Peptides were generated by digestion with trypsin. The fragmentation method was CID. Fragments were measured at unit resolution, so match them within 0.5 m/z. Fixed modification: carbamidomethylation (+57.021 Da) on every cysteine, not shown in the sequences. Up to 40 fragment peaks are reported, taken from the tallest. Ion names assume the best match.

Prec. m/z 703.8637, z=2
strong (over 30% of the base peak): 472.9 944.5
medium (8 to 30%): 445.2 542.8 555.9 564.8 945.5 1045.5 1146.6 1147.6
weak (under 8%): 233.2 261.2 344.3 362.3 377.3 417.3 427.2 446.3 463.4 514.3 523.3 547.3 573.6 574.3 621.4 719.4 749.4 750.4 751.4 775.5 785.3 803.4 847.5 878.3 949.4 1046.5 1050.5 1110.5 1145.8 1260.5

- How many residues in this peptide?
  The peptide has 13 residues.

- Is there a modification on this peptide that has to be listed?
  Negative.

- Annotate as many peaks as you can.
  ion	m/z
y3	377.3
y5	547.3
y7	719.4
y8	847.5
y9	944.5
y9++	472.9
y10	1045.5
y10++	523.3
y11	1146.6
b2	261.2
b3	362.3
b4	463.4
b7	803.4
b12	1260.5
y11-H2O++	564.8
y12-H2O++	621.4
b3-H2O	344.3
b4-H2O	445.2
b7-H2O	785.3
a2	233.2
a7	775.5
y9 isotope	945.5
y10 isotope	1046.5
y11 isotope	1147.6

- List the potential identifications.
  FLTTPQDGGLTEK (99%)